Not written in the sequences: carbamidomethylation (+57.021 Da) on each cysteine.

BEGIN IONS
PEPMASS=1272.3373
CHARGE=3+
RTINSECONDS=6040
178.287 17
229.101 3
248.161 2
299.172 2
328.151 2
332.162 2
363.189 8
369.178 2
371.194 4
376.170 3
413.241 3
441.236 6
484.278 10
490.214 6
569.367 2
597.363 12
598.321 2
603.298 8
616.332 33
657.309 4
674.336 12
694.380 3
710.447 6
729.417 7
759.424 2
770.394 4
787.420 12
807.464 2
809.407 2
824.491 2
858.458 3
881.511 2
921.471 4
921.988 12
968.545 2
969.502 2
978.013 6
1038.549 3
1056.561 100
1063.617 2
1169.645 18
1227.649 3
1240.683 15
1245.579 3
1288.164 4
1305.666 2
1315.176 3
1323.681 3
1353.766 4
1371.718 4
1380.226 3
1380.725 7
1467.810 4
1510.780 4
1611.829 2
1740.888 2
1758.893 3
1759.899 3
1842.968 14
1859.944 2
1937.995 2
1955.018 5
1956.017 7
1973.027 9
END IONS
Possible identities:
1) AIIDAILNGSLDNAETFTLPMFNLAIPTELPGVDTK [99%]
Mods: none; Formula: C172H276N40O55S; Calculated mass: 3813.9750 Da; Precursor mass error: +3.9 ppm; Intensity explained: 78%; Backbone bonds with an ion: 22 of 35; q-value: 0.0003; Measured neutral mass: 3813.990 Da; Order taken from the database: A1-D4, L11-E15, P20-F22, P27-T28, P31-V33, T35-K36
Peak assignments:
- y2, 248.161
- y3, 363.189
- y6, 616.332
- y7, 729.417
- y8, 858.458
- y10, 1056.561
- y11, 1169.645
- y12, 1240.683
- y13, 1353.766
- y14, 1467.810
- y17, 1842.968
- y17(2+), 921.988
- b4, 413.241
- b5, 484.278
- b6, 597.363
- b7, 710.447
- b8, 824.491
- b9, 881.511
- b10, 968.545
- b15, 1510.780
- b16, 1611.829
- b17, 1758.893
- b18, 1859.944
- b19, 1973.027
- y6-H2O, 598.321
- y10-H2O, 1038.549
- b8-NH3, 807.464
- b11-H2O, 1063.617
- b17-H2O, 1740.888
- b19-H2O, 1955.018
- a6, 569.367
- internal-PM, 229.101
- internal-NLA, 299.172
- internal-PTE, 328.151
- internal-PGVD, 369.178
- internal-PMF, 376.170
- internal-IPTE, 441.236
- internal-PMFN, 490.214
- internal-PMFNL, 603.298
- internal-PMFNLA, 674.336
- b17 M+1, 1759.899
- b19-H2O M+1, 1956.017

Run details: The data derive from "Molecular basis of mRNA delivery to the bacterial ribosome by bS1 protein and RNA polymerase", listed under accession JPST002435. Organism: Escherichia coli. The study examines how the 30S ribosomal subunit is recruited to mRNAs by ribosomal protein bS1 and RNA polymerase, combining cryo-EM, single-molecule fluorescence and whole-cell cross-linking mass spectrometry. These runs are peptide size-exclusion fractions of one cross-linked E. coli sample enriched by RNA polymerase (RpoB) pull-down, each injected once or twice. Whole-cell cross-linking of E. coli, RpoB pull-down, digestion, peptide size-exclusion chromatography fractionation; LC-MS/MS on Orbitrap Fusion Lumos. Sample conditions: fraction: peptide SEC fraction 5. Enzymatic digestion was performed using trypsin. Instrument used: Orbitrap Fusion Lumos. Fragmentation used: HCD.